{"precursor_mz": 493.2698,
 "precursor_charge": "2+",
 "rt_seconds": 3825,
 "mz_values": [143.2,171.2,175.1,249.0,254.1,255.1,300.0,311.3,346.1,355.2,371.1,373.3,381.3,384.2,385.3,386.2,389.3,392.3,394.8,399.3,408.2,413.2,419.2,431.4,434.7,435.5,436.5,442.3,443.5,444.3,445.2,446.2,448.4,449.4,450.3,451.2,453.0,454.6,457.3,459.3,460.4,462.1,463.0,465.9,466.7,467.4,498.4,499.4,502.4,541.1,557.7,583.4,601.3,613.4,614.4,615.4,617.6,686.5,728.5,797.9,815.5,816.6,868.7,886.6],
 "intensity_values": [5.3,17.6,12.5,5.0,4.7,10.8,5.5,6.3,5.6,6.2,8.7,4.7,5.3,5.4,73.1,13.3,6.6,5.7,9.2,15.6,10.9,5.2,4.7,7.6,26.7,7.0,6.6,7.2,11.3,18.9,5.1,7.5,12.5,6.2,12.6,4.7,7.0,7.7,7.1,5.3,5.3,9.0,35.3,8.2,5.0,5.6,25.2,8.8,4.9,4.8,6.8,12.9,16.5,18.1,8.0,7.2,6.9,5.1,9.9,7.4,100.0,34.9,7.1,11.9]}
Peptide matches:
1) VASDDLPIR | 0.99
Modified residues: none | Formula: C42H72N12O15 | Calculated monoisotopic mass: 984.5240 Da | Bond coverage: 7 of 8 | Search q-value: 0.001
What each peak is: {"175.1": "y1", "385.3": "y3", "498.4": "y4", "613.4": "y5", "728.5": "y6", "815.5": "y7", "408.2": "y7++", "886.6": "y8", "171.2": "b2", "373.3": "b4", "601.3": "b6", "399.3": "y7-H2O++", "434.7": "y8-H2O++", "355.2": "b4-H2O", "583.4": "b6-H2O", "143.2": "a2", "386.2": "y3 M+1", "499.4": "y4 M+1", "614.4": "y5 M+1", "816.6": "y7 M+1"}

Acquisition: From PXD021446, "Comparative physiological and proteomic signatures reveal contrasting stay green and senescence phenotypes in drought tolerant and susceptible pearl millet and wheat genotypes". The study's record names Triticum aestivum and [Pennisetum] glaucum subsp. monodii. Digestion enzyme: trypsin. Instrument and fragmentation method: LTQ Orbitrap Elite, CID. MS2 resolution: low (0.5 m/z tolerance).